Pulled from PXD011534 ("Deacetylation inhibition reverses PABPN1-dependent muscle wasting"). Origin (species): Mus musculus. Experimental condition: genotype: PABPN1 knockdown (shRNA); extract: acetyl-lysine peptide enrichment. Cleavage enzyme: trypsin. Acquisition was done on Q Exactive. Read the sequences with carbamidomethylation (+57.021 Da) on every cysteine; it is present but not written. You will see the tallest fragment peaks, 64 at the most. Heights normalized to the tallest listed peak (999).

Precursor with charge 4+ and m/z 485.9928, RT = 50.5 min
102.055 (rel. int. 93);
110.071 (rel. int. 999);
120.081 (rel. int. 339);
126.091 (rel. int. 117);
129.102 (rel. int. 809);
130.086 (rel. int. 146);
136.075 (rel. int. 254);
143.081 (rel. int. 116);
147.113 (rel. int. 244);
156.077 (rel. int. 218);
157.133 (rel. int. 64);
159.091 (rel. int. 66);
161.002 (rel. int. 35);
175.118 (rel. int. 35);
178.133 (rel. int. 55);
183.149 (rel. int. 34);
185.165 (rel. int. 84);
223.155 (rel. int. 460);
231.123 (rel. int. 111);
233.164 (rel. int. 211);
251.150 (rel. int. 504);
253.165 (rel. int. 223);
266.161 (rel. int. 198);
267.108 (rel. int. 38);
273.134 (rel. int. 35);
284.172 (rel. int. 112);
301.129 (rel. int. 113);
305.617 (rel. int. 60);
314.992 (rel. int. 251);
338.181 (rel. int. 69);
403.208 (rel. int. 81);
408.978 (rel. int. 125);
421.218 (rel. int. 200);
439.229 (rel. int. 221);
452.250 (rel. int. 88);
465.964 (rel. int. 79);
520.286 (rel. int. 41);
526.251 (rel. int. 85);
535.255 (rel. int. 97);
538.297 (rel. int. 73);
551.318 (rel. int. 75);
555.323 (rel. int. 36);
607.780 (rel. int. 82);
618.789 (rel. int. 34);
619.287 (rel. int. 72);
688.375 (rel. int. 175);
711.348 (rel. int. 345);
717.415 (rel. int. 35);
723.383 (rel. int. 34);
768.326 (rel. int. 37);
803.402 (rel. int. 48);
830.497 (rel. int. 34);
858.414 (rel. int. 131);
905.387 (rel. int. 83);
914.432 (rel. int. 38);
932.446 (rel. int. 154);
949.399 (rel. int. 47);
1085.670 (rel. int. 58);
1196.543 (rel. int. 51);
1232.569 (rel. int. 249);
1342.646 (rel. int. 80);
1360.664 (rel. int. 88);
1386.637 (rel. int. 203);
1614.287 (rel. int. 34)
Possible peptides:
1. HISTVK[Carbamyl]YHEDFEKHK, probability 90%
Molecular formula: C87H129N25O26 | Monoisotopic mass: 1939.9541 Da | Bond coverage: 11 of 14 | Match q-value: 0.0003
Annotated peaks:
102.055  imm(E)
110.071  imm(H)
120.081  imm(F)
129.102  y(1)-H2O+
130.086  y(1)-NH3+
136.075  imm(Y)
147.113  y(1)+
223.155  a(2)+
251.150  b(2)+
266.161  y(2)-H2O+
267.108  int HE
273.134  int YH-CO
284.172  y(2)+
301.129  int YH
338.181  b(3)+
421.218  b(4)-H2O+
439.229  b(4)+
520.286  b(5)-H2O+
526.251  y(8)-H2O++
535.255  y(8)++
538.297  b(5)+
607.780  y(9)-H2O++
618.789  b(10)-NH3++
688.375  y(5)+
803.402  y(6)+
914.432  y(7)-H2O+
932.446  y(7)+
1232.569  y(9)+
1386.637  y(10)-NH3+